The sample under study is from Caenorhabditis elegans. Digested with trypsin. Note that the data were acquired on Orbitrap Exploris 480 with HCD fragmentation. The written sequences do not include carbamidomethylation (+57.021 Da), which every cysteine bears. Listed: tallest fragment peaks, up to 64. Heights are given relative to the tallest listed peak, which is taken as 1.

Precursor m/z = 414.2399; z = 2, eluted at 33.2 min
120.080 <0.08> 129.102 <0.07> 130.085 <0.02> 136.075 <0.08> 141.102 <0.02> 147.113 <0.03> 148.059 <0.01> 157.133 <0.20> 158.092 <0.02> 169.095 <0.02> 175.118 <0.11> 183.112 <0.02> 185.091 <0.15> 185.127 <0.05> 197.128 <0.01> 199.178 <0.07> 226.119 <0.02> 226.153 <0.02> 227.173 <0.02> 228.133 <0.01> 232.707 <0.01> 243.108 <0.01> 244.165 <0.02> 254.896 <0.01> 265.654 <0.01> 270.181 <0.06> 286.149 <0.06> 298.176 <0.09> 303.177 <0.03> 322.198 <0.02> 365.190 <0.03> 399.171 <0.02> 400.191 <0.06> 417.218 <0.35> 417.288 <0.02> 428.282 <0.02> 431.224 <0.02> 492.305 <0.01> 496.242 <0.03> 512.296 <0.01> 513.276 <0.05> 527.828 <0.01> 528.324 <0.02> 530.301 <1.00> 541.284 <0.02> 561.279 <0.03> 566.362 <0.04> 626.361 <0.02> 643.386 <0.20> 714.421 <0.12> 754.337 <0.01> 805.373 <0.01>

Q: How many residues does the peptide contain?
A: Peptide length = 7 residues.

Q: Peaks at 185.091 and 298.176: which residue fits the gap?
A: A gap of 113.085 fits leucine or isoleucine (L/I), residue mass 113.084.

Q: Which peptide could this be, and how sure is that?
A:
1. [Acetyl]-AAIINQR - almost certain

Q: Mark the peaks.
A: {"int AI-CO": 157.13, "y1-NH3": 158.09, "y1": 175.12, "b2": 185.09, "int AI": 185.13, "int II-CO": 199.18, "int II": 227.17, "int IN": 228.13, "int NQ": 243.11, "y4++": 265.65, "a3": 270.18, "y2-NH3": 286.15, "b3": 298.18, "y2": 303.18, "y5++": 322.20, "y3-NH3": 400.19, "y3": 417.22, "y4-NH3": 513.28, "y4": 530.30, "y5-NH3": 626.36, "y5": 643.39, "y6": 714.42}